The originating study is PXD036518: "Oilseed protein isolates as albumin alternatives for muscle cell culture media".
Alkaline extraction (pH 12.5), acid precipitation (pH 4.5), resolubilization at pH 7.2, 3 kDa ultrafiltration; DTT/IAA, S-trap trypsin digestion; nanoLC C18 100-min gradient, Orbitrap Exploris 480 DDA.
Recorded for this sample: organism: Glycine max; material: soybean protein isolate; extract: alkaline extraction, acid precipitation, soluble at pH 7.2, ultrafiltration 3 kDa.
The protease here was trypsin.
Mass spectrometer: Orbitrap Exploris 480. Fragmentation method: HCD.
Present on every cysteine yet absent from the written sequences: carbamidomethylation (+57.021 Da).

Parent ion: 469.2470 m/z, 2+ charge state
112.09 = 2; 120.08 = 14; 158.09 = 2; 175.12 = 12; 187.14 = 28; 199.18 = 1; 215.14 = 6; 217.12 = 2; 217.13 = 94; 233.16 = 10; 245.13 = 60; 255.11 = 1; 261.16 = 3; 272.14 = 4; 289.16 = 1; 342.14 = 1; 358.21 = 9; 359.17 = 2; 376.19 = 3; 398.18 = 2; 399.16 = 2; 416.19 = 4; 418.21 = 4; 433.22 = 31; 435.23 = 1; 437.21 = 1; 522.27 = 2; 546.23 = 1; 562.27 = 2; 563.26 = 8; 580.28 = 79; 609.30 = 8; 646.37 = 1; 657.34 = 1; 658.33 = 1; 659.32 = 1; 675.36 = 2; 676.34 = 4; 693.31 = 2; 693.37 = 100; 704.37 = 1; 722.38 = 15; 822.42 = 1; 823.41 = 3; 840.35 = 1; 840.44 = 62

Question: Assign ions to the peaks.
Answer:
175.12: y1 +R
289.16: y2 +N
376.19: y3 +S
433.22: y4 +G
580.28: y5 +F
693.37: y6 +L
840.44: y7 +F
245.13: b2 +PF
358.21: b3 +L
158.09: y1-NH3
272.14: y2-NH3
359.17: y3-NH3
416.19: y4-NH3
562.27: y5-H2O
563.26: y5-NH3
675.36: y6-H2O
676.34: y6-NH3
822.42: y7-H2O
823.41: y7-NH3
217.13: a2
233.16: internal FL-CO
261.16: internal FL
112.09: imm. R-NH3
120.08: imm. F

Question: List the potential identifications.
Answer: PFLFGSNR
Confidence: near certain, 99%

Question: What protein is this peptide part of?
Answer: Beta-conglycinin alpha subunit 1 (CG-3, P0DO16, Glycine max), residues 195 to 202; the same sequence is also encoded elsewhere (other genes: 4).